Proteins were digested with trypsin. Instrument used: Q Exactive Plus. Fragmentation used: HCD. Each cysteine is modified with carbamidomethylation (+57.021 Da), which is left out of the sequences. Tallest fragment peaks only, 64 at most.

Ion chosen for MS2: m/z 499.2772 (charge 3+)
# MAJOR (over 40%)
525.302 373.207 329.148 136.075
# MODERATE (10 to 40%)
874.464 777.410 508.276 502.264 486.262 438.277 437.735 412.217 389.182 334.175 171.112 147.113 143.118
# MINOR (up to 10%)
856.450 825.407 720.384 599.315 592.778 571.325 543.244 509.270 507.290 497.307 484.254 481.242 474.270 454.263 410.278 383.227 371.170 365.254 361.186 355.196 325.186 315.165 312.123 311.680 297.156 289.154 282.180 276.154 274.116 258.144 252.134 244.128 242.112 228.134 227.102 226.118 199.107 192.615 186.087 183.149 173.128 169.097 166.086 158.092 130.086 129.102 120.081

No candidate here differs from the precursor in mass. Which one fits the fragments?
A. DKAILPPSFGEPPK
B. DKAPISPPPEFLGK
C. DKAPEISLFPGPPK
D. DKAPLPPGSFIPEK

Answer: D, DKAPLPPGSFIPEK. A count of matched b and y ions gives 4 for A, 7 for B, 5 for C and 13 for D.

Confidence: 0.99
Fragment matches:
- 147.113: y1
- 276.154: y2
- 373.207: y3
- 720.384: y6
- 777.410: y7
- 874.464: y8
- 437.735: y8 2+
- 486.262: y9 2+
- 244.128: b2
- 315.165: b3
- 412.217: b4
- 525.302: b5
- 311.680: b6 2+
- 129.102: y1-H2O
- 130.086: y1-NH3
- 258.144: y2-H2O
- 355.196: y3-H2O
- 856.450: y8-H2O
- 226.118: b2-H2O
- 227.102: b2-NH3
- 297.156: b3-H2O
- 507.290: b5-H2O
- 508.276: b5-NH3
- 497.307: a5
- 169.097: internal AP
- 242.112: internal PGS
- 252.134: internal PPG
- 282.180: internal APL
- 389.182: internal PGSF
- 410.278: internal KAPL
- 502.264: internal PGSFI
- 599.315: internal PPGSFI
- 120.081: immonium F